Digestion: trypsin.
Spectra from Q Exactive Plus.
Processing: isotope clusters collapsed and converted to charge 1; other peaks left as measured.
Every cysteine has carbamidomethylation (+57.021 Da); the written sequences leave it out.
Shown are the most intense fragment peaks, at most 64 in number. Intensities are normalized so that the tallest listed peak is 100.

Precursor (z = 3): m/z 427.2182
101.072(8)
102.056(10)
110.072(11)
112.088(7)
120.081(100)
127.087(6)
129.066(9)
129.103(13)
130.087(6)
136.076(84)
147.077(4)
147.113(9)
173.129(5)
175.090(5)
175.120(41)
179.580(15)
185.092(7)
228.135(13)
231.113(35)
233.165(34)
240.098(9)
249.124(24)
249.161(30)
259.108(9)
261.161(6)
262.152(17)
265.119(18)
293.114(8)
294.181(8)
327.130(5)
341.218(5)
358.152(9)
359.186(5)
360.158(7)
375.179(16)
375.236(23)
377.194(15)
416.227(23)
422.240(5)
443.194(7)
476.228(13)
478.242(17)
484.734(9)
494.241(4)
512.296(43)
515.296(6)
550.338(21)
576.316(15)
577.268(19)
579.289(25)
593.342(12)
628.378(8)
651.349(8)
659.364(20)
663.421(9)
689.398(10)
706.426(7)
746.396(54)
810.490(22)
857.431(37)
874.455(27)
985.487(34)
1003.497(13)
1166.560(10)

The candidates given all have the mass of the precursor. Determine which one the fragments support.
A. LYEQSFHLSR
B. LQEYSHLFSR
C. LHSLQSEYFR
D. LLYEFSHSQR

Candidate A, LYEQSFHLSR.

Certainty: confident
Identified fragments: 101.072 Imm-Q; 102.056 Imm-E; 110.072 Imm-H; 112.088 Imm-R-NH3; 120.081 Imm-F; 136.076 Imm-Y; 175.120 y1; 249.161 a2; 262.152 y2; 265.119 YE-CO internal; 293.114 YE internal; 375.236 y3; 512.296 y4; 659.364 y5; 746.396 y6; 857.431 y7-NH3; 874.455 y7; 985.487 y8-H2O; 1003.497 y8; 1166.560 y9